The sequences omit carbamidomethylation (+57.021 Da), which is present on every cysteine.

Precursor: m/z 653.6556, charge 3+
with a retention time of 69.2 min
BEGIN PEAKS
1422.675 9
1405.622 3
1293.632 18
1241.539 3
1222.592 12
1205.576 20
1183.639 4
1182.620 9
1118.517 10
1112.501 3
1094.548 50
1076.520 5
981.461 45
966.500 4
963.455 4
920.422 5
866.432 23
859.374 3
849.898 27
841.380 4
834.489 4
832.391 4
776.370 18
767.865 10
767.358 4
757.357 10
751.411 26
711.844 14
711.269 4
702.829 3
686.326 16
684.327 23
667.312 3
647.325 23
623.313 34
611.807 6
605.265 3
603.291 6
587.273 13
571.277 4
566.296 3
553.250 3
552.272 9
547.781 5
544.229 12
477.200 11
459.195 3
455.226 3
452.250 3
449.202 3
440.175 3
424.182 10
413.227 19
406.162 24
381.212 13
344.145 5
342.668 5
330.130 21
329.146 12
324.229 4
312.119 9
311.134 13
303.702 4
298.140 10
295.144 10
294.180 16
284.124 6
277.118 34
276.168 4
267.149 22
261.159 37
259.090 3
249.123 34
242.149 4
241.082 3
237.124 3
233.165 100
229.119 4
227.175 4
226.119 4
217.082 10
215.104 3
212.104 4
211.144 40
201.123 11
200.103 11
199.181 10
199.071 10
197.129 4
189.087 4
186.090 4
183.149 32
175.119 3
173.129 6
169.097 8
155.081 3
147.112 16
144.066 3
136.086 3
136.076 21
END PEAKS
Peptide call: IFFEEAQLDDKGNASFK [secure]
Precursor error: +1.4 ppm
Matched intensity: 66%
Bonds covered: 15 of 16
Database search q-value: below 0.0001
Order not fixed by the main ion series: I1-F2
Matched peaks: 147.11 [y1], 200.10 [int AQ], 201.12 [int LD-28], 229.12 [int LD], 233.17 [a2], 241.08 [int EE-18], 242.15 [int QL], 249.12 [int FE-28], 259.09 [int EE], 261.16 [b2], 267.15 [int FF-28], 276.17 [y2-18], 277.12 [int FE], 294.18 [y2], 295.14 [int FF], 311.13 [int EAQ-18], 312.12 [int EEA-18], 329.15 [int EAQ], 330.13 [int EEA], 344.15 [int LDD], 381.21 [y3], 406.16 [int FEE], 452.25 [y4], 477.20 [int FEEA], 547.78 [y10^2+], 566.30 [y5], 603.29 [y11-17^2+], 611.81 [y11^2+], 623.31 [y6], 647.33 [y12^2+], 702.83 [y13-18^2+], 711.84 [y13^2+], 751.41 [y7], 767.36 [y14-18^2+], 767.87 [y14-17^2+], 776.37 [y14^2+], 841.38 [y15-17^2+], 849.90 [y15^2+], 866.43 [y8], 963.46 [y9-18], 981.46 [y9], 1076.52 [y10-18], 1094.55 [y10], 1205.58 [y11-17], 1222.59 [y11], 1293.63 [y12], 1422.68 [y13]

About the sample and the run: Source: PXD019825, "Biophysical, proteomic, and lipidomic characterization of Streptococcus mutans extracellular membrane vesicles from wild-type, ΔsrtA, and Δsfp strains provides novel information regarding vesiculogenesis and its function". The sample is from Streptococcus mutans serotype C. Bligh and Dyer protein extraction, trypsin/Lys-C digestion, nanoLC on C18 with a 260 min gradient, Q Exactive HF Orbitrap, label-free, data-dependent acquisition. Sample details: material: cytoplasmic membrane; medium: Terleckyj defined medium; genotype: srtA deletion. The enzyme used for digestion was trypsin. Data acquired on Q Exactive HF.